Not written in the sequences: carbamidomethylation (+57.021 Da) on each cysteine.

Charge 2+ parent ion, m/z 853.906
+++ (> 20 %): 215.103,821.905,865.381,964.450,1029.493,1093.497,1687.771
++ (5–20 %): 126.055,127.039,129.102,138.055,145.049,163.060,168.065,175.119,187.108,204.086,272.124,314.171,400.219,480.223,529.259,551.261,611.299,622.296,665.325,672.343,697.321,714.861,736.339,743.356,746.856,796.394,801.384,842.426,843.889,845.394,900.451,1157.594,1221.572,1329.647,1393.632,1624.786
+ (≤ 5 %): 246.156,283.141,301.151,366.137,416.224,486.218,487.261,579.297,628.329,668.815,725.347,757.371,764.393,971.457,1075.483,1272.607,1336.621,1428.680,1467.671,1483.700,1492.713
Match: DVVGDKEVENAASM[Oxidation]AR
Confidence: 99%
Modified residues: oxidation on M14 | Share of listed intensity explained: 73% | Cleavages seen: 14 of 15 | Source protein: Spermatogenesis-associated protein 20-like TRX domain-containing protein (SMACR_06007, A0A8S8ZDQ0) | Position in protein: 361-376 | Order not fixed by the main ion series: S13-M14
Labelled peaks: y(1) 175.119 | y(2) 246.156 | y(4) 480.223 | y(5) 551.261 | y(6) 622.296 | y(7) 736.339 | y(8) 865.381 | y(9) 964.450 | y(10) 1093.497 | y(11)^2 611.299 | y(12) 1336.621 | y(12)^2 668.815 | y(13) 1393.632 | y(13)^2 697.321 | y(14) 1492.713 | y(14)^2 746.856 | y(15)^2 796.394 | b(2) 215.103 | b(3) 314.171 | b(5) 486.218 | b(7) 743.356 | b(8) 842.426 | b(9) 971.457 | y(4)-64 416.224 | y(5)-64 487.261 | y(7)-64 672.343 | y(8)-64 801.384 | y(9)-64 900.451 | y(10)-64 1029.493 | y(10)-18 1075.483 | y(11)-64 1157.594 | y(11)-64^2 579.297 | y(13)-64 1329.647 | y(13)-64^2 665.325 | y(14)-64^2 714.861 | y(15)-64^2 764.393 | b(7)-18 725.347 | a(2) 187.108 | parent-64^2 821.905 | parent-17^2 845.394 | internal-VGD 272.124 | internal-GDK 301.151 | internal-VGDK 400.219

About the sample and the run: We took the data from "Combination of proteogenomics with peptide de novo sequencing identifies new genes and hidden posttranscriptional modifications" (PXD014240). Organism(s): Sordaria macrospora. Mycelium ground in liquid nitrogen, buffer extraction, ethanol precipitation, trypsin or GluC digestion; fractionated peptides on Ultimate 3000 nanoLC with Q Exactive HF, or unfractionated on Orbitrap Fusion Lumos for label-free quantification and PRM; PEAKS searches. The sample: strain: R19027 (wild type); genotype: wild type; genome: PRJNA391581; material: mycelium; time: 7 days; medium: BMM liquid medium; method: trypsin digestion, pH 8. The protein sample was treated with trypsin for digestion.